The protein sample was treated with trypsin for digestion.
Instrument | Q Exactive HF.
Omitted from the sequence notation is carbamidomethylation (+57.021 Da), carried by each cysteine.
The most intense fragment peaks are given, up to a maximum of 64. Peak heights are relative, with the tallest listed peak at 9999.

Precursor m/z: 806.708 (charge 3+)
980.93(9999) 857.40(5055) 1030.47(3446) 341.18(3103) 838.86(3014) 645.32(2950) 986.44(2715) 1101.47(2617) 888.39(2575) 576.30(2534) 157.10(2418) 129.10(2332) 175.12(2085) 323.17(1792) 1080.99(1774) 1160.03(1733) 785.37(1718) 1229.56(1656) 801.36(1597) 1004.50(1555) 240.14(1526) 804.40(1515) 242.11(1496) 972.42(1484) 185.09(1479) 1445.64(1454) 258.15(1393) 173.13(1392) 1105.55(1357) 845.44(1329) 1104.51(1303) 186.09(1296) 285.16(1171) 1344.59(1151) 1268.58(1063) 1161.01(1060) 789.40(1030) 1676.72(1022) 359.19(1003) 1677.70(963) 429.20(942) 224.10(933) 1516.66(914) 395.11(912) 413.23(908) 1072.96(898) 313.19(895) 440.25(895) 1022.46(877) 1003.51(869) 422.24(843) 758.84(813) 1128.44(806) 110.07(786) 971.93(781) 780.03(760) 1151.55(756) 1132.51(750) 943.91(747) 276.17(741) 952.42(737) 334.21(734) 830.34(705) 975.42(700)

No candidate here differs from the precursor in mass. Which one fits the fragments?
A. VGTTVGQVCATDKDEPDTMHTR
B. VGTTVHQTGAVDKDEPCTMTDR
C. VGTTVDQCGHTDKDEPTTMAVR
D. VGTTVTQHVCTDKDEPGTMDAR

Choose A, VGTTVGQVCATDKDEPDTMHTR. The number of matched b and y ions is 24 for A, 8 for B, 10 for C and 8 for D.

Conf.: 99%
Identified fragments: 175.12 is y1 | 276.17 is y2 | 413.23 is y3 | 645.32 is y5 | 857.40 is y7 | 429.20 is y7^2 | 986.44 is y8 | 1101.47 is y9 | 1229.56 is y10 | 1344.59 is y11 | 1445.64 is y12 | 1516.66 is y13 | 758.84 is y13^2 | 1676.72 is y14 | 838.86 is y14^2 | 888.39 is y15^2 | 952.42 is y16^2 | 980.93 is y17^2 | 1030.47 is y18^2 | 1080.99 is y19^2 | 1160.03 is y21^2 | 157.10 is b2 | 258.15 is b3 | 359.19 is b4 | 830.34 is y14-17^2 | 943.91 is y16-17^2 | 971.93 is y17-18^2 | 972.42 is y17-17^2 | 240.14 is b3-18 | 341.18 is b4-18 | 440.25 is b5-18 | 129.10 is a2 | 186.09 is internal GQ | 285.16 is internal VGQ | 110.07 is immonium H